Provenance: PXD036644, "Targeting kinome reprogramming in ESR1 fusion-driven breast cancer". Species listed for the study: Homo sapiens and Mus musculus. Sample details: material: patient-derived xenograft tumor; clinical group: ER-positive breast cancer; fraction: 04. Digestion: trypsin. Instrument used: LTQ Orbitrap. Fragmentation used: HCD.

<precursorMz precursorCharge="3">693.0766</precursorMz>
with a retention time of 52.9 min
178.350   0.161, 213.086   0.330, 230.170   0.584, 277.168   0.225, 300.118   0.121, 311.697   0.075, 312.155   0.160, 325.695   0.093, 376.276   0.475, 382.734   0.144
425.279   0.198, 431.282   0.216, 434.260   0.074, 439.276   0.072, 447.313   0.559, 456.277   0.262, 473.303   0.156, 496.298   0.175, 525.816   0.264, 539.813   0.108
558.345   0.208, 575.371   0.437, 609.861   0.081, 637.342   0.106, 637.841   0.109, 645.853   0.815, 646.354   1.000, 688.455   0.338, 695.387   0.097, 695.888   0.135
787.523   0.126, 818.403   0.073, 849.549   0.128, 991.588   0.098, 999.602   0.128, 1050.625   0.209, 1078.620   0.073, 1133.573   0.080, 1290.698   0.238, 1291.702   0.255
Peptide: [+229.1629]-SRPPPINSPDVLQAK[+229.1629], 99%
Modifications: a TMT 6/10/11-plex tag on the N-terminus and a TMT 6/10/11-plex tag on K15 | Share of listed intensity explained: 85% | Backbone bonds with an ion: 10 of 14 | Protein match: Protein mono-ADP-ribosyltransferase PARP3 (Parp3, Q3ULW8) | Position in protein: 267-281 | Neutral mass: 2076.208 Da | Order not shown by the fragments: S1-R2, P9-D10
Matched peaks:
y1: 376.276
y2: 447.313
y3: 575.371
y4: 688.455
y5: 787.523
y7: 999.602
b2: 473.303
b5++: 382.734
b6++: 439.276
b7: 991.588
b7++: 496.298
b8: 1078.620
b8++: 539.813
b10: 1290.698
b10++: 645.853
b11++: 695.387
y3-NH3: 558.345
b2-NH3: 456.277
b3-NH3++: 277.168
b4-NH3++: 325.695
b10-NH3++: 637.342
a8: 1050.625
int PD: 213.086
int SPD: 300.118
int PDV: 312.155
tag ion: 230.170
b10-NH3++ M+1: 637.841
b10++ M+1: 646.354
b11++ M+1: 695.888
b10 M+1: 1291.702